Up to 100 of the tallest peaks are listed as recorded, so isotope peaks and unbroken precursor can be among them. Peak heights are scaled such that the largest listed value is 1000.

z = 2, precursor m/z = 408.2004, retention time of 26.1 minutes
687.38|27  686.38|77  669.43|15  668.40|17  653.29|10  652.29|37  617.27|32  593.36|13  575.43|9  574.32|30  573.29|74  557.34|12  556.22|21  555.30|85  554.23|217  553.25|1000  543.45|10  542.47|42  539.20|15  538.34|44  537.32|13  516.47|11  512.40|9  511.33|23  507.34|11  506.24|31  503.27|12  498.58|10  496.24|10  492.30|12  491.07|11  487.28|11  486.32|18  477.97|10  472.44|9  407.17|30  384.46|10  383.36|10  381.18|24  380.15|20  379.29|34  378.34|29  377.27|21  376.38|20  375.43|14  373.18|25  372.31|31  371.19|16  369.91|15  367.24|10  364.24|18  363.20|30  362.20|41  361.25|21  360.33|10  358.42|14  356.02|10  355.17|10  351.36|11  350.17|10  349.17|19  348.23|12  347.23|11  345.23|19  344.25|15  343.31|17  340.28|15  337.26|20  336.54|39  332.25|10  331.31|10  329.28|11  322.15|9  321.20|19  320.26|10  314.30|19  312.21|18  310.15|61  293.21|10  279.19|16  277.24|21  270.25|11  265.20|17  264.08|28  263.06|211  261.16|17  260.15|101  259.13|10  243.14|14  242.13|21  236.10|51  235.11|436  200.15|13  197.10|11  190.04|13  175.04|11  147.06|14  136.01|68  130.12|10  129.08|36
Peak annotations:
ion	m/z
y5	553.25
a2	235.11
y5 13C	554.23
b2	263.06
y2	310.15
y6	652.29
y1-H2O	129.08
b5	506.24
b4	377.27
b5 13C	507.34
y6 13C	653.29
Rank 1: YVGGEYK (0.99)
Mods: none
Calculated monoisotopic mass: 814.3861 Da
Precursor mass error: +0.2 ppm
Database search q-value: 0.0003
Source protein: Mitochondrial processing peptidase (TCDM_08441, V5BGV2)
Position in protein: 138-144
Order not shown by the fragments: Y6-K7

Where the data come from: organism=Trypanosoma cruzi Dm28c. The sample: strain: Dm28c; genotype: wild type. The peptides result from digestion with trypsin. These spectra were measured on LTQ Orbitrap XL ETD. Fragment m/z values are accurate only to about 0.5.